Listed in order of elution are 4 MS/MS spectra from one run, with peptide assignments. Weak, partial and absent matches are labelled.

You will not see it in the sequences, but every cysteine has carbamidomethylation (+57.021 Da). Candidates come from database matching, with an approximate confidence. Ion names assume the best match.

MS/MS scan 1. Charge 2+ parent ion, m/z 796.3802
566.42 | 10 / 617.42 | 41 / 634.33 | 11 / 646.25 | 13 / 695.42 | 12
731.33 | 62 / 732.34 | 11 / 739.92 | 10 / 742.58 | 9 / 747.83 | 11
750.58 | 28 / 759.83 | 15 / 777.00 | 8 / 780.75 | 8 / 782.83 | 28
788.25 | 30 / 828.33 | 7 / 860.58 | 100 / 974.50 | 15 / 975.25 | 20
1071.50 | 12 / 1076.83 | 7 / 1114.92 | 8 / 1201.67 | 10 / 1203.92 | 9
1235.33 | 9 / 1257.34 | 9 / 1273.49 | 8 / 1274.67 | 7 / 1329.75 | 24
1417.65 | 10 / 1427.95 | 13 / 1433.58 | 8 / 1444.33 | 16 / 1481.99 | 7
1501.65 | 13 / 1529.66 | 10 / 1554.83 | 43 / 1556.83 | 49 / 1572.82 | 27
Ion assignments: 566.42 y9++ | 617.42 y5+ | 646.25 y10++ | 731.33 b5+ | 732.34 b5+ iso1 | 828.33 b6-NH3+ | 860.58 y7+ | 974.50 b7+ | 1071.50 b8-NH3+ | 1201.67 b9+ | 1329.75 b10+
Leading candidate: IWCRDNENLQSR with an M+1 precursor [99%]
Elemental formula: C65H103N23O22S; Bond coverage: 6 of 11; Observed mass: 1590.746 Da (M+1 peak)

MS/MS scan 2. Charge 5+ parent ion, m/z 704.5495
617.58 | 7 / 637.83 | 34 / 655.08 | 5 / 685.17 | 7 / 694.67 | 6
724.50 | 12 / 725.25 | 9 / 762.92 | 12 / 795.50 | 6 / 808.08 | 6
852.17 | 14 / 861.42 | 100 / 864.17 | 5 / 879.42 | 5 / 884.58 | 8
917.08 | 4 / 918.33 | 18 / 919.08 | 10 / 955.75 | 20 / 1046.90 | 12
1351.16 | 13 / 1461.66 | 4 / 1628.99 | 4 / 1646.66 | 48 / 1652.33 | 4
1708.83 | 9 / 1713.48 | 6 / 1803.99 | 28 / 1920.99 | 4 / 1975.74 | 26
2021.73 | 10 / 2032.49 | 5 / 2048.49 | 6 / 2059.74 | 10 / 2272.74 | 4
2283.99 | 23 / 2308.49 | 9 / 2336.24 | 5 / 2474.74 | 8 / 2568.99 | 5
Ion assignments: 617.58 b10++ | 685.17 b17+++ | 724.50 y11-H2O++ or y17+++ | 861.42 y6-H2O+ | 879.42 y6+ | 884.58 b8+ | 917.08 y21+++ | 918.33 y14++ | 1646.66 y26++
Leading candidate: ILDKEGIDYWLAHKPLCSEKLEQ[+0.9840]WQCEK with an M+1 precursor [30%]; ILDKEGIDYWLAHKPLCSEKLEQWQ[+0.9840]CEK with an M+1 precursor [25%]
Observed mass: 3517.711 Da (M+1 peak)

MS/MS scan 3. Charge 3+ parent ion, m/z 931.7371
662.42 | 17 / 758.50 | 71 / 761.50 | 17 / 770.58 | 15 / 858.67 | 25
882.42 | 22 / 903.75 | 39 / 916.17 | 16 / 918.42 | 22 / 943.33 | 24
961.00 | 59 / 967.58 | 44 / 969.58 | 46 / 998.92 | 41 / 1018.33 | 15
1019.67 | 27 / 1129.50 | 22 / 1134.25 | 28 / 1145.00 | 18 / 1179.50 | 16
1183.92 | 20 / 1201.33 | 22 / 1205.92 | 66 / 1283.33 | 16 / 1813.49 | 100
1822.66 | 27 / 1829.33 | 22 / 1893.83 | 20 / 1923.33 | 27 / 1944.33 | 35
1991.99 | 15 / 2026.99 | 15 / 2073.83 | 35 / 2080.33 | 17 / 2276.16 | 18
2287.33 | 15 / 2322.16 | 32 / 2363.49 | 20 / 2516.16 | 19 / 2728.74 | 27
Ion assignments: 761.50 y13-H2O++ | 770.58 y13++ | 903.75 b15-H2O++ | 1179.50 y10-NH3+ | 1283.33 y21++
Leading candidate: NICDISCDKFLDDDLTDDKMCAK with an M+1 precursor [60%]
Observed mass: 2792.189 Da (M+1 peak)

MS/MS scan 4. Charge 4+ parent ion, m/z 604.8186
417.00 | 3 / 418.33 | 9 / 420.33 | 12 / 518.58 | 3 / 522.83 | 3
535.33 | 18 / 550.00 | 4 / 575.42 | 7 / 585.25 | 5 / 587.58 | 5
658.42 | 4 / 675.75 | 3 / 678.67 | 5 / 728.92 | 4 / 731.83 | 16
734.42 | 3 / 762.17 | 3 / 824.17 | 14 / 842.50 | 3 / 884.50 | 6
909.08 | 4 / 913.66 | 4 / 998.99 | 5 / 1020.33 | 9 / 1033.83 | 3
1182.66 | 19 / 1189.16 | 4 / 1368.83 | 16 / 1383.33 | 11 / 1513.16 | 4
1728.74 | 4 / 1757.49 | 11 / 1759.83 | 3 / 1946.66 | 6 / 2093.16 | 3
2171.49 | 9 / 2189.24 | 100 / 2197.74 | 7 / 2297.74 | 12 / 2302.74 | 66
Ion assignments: 535.33 y9++ | 550.00 y13+++ | 587.58 y14+++ | 824.17 y13++ | 884.50 b8+ | 909.08 y15++ | 1182.66 y10+ | 1368.83 y11+ | 1759.83 y14+ | 2189.24 y18+
Leading candidate: ILDKEGIDYWLAHKPLCSEK with an M+1 precursor [99%]
Elemental formula: C110H171N27O32S; Bond coverage: 8 of 19; Observed mass: 2415.245 Da (M+1 peak)

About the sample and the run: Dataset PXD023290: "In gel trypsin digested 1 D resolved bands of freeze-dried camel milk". Sample organism: Camelus dromedarius. Soluble protein fraction resolved on 14% SDS-PAGE under reducing conditions; bands in-gel digested with trypsin (1:30, 18 h), C18 ZipTip cleanup, nanoLC-MS/MS on LTQ Orbitrap XL. The digestion used trypsin. Spectrometer: LTQ Orbitrap XL. Low-resolution MS/MS; allow 0.5 m/z on fragment masses.